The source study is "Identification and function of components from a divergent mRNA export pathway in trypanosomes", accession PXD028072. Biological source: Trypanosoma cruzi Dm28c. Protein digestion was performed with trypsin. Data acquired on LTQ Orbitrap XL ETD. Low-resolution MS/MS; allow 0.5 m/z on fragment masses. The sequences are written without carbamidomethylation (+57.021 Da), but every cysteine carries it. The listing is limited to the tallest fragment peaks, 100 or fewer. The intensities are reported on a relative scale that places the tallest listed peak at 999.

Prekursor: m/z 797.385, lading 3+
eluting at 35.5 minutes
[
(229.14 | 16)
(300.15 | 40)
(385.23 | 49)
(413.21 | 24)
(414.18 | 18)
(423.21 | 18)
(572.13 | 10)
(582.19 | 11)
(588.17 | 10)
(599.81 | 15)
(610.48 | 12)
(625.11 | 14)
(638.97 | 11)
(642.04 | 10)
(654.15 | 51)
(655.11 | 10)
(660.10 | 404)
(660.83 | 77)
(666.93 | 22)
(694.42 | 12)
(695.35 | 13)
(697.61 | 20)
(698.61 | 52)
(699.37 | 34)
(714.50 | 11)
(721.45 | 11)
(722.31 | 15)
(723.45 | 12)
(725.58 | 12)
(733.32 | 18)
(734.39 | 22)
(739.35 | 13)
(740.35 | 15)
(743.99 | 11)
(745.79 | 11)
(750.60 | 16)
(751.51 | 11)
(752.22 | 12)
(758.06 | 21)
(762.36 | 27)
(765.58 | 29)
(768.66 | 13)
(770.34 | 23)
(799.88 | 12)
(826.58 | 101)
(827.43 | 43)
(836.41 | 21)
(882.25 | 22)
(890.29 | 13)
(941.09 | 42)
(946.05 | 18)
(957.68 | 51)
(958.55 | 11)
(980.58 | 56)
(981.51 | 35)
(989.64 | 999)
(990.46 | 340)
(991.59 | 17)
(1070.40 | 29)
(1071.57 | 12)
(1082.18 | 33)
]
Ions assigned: 300.15 b3 | 385.23 a4 | 413.21 b4 | 660.10 y18^3+ | 660.83 b13^2+ | 734.39 y13^2+ | 836.41 y7 | 941.09 y17^2+ | 980.58 y18-18^2+ | 989.64 y18^2+ | 1070.40 y9 | 1071.57 y9 13C
Candidate peptides:
1) VEAIPTQSPAPTQPHPNSDM[Oxidation]TR - confident, 99%
Chemical formula: C100H160N30O36S
Species: Trypanosoma cruzi